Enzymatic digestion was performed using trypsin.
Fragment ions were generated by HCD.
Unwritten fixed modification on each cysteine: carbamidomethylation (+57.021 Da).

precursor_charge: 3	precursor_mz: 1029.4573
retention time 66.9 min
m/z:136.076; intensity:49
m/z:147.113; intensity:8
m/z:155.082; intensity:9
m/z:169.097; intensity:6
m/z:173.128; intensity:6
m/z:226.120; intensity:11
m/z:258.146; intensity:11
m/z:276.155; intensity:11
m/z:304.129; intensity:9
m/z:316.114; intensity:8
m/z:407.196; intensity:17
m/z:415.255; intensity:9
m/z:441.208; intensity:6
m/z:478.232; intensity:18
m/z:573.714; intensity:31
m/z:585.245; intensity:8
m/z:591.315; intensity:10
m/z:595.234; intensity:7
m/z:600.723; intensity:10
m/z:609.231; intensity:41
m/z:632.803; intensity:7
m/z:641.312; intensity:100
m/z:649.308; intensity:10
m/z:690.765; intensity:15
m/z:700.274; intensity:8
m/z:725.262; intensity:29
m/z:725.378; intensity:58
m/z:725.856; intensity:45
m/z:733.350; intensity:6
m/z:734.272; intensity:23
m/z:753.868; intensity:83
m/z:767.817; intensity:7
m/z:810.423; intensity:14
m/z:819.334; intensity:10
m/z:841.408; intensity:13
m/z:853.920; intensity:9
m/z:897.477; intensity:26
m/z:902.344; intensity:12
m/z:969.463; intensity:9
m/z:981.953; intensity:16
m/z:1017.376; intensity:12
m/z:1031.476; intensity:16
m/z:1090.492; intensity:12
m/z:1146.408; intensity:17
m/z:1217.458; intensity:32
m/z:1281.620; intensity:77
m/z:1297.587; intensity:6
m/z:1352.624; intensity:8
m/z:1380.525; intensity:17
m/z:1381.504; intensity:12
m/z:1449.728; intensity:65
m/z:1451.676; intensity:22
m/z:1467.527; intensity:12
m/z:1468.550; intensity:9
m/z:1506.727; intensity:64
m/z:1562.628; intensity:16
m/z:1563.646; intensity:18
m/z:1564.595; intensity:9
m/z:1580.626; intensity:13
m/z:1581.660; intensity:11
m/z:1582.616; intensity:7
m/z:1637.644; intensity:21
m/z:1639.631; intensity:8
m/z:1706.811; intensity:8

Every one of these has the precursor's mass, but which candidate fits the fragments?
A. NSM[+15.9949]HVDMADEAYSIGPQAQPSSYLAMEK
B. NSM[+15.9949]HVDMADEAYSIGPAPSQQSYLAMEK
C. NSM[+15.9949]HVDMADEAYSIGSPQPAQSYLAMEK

Which one? B, NSM[+15.9949]HVDMADEAYSIGPAPSQQSYLAMEK. Matched fragment ions of the b and y series: 27 for A, 30 for B and 28 for C.

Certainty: almost certain, 98%
What each peak is: 136.076 -> imm Y, 147.113 -> y1+, 155.082 -> GP internal, 169.097 -> PA internal, 226.120 -> GPA internal, 258.146 -> y2-H2O+, 276.155 -> y2+, 316.114 -> ADE internal, 407.196 -> y3+, 441.208 -> PSQQ internal, 478.232 -> y4+, 573.714 -> b10++, 585.245 -> b5+, 591.315 -> y5+, 600.723 -> b11-NH3++, 609.231 -> b11++, 632.803 -> y11-NH3++, 641.312 -> y11++, 690.765 -> b12++, 700.274 -> b6+, 725.262 -> b13-H2O++, 734.272 -> b13++, 753.868 -> y14++, 810.423 -> y15++, 819.334 -> b15++, 841.408 -> y7+, 853.920 -> y16++, 902.344 -> b8+, 969.463 -> y8+, 1017.376 -> b9+, 1146.408 -> b10+, 1217.458 -> b11+, 1281.620 -> y11+, 1380.525 -> b12+, 1449.728 -> y13+, 1467.527 -> b13+, 1506.727 -> y14+, 1562.628 -> b14-H2O+, 1580.626 -> b14+, 1637.644 -> b15+, 1706.811 -> y16+